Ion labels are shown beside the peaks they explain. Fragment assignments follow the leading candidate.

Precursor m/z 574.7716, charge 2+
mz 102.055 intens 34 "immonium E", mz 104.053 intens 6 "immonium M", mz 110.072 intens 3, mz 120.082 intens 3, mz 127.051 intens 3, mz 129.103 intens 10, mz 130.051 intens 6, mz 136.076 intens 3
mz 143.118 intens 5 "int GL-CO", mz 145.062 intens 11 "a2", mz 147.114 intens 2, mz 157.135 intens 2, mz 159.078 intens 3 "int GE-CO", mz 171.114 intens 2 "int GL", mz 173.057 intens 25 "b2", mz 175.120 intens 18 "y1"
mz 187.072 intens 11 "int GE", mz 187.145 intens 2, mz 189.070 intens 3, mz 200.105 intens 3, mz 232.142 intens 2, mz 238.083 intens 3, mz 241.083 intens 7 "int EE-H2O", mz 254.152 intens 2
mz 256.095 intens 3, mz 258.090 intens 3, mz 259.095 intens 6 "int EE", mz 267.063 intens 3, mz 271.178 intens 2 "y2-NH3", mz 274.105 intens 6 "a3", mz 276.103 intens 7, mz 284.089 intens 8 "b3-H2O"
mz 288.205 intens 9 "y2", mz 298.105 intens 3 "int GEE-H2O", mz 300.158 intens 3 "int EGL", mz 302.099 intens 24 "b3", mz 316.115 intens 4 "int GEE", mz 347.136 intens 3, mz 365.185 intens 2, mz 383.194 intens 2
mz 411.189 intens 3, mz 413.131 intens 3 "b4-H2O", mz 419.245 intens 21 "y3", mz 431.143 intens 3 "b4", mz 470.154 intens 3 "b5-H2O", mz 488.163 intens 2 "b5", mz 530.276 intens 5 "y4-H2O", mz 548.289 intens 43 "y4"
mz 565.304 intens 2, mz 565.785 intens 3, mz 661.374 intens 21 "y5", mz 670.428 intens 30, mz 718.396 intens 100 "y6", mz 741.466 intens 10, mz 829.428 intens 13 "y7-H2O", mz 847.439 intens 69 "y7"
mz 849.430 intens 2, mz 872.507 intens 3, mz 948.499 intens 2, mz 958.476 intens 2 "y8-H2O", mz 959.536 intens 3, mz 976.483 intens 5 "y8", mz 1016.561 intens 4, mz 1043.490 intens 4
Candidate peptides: {"DGEEGLEMIR": 0.99}
Mods: none
Formula: C46H77N13O19S
Error: +9.3 ppm
Share of listed intensity explained: 78%
Protein: Protein-glutamate methylesterase/protein-glutamine glutaminase (cheB, A0A4P6HJA2)
Measured neutral mass: 1147.529 Da
Order not fixed by the main ion series: D1-G2
Likely co-fragmented peptide: MGSMAPVVSLR [z=2] - 189.070 -> b2, 276.103 -> b3, 670.428 -> y6, 741.466 -> y7, 872.507 -> y8, 959.536 -> y9, 1016.561 -> y10

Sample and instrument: The protein sample was treated with trypsin for digestion. Recorded with HCD fragmentation (instrument: Orbitrap Exploris 480).